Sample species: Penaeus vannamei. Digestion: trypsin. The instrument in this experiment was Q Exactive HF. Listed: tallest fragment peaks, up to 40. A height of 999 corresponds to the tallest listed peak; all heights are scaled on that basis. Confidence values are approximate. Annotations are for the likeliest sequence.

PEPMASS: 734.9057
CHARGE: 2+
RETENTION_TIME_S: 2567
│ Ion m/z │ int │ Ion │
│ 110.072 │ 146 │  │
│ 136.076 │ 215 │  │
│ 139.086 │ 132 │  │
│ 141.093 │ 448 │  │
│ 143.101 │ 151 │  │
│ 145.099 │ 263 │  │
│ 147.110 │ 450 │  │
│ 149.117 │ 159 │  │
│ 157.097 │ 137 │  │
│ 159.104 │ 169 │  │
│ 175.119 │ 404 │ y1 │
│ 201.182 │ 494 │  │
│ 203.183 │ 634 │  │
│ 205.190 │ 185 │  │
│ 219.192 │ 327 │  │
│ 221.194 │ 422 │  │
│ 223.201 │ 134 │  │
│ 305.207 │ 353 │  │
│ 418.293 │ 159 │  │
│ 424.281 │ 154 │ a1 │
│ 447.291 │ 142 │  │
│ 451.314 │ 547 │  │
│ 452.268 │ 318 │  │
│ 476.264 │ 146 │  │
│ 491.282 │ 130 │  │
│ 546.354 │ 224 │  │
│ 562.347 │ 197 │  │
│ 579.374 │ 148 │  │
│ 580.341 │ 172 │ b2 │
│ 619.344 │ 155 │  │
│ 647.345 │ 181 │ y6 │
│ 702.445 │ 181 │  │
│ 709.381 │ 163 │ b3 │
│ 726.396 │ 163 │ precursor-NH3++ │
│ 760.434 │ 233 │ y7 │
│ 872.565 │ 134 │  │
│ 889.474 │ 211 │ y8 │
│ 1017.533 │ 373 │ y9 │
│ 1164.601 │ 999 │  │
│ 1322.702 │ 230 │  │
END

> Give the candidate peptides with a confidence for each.
1. (itraq8)-FQELSLASNR [99%]

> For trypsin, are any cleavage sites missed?
No site was missed.

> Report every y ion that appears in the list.
y1, y6, y7, y8 and y9.